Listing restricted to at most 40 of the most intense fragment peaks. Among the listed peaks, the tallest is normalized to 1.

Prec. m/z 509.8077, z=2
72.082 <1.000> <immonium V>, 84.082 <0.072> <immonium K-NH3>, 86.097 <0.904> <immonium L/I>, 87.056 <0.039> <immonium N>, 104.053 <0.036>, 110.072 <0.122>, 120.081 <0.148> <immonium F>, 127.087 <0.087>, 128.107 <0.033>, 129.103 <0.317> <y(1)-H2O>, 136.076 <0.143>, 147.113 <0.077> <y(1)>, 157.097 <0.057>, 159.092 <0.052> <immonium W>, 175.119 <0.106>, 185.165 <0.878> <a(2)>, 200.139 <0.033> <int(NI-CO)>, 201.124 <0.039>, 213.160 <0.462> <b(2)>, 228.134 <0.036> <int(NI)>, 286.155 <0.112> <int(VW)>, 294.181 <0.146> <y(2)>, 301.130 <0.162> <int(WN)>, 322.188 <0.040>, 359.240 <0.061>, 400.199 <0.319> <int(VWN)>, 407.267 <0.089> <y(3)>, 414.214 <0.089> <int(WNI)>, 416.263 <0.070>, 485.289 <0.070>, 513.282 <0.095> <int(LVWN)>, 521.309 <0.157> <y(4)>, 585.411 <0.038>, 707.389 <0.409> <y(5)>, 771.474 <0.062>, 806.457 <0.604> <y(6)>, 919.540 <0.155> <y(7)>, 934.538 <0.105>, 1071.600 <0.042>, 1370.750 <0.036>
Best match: VLVWNIFK, probability 0.99
Mods: none
Formula: C52H79N11O10
Calculated mass: 1017.6011 Da
Matched intensity: 85%
Cleavages seen: 7 of 7
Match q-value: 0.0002
Measured neutral mass: 1017.601 Da
Stretches of unproven order: none

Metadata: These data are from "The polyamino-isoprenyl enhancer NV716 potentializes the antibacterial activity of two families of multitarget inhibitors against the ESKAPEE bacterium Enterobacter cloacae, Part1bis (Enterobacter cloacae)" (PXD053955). Organism(s): Enterobacter cloacae. Sample conditions: strain: ATCC 23355; material: cell lysate; extract: streptavidin enrichment of click-labelled proteins. Proteins were digested with trypsin. Spectrometer: Q Exactive Plus. Fragment m/z values are singly charged equivalents where a charge could be assigned, and as recorded otherwise.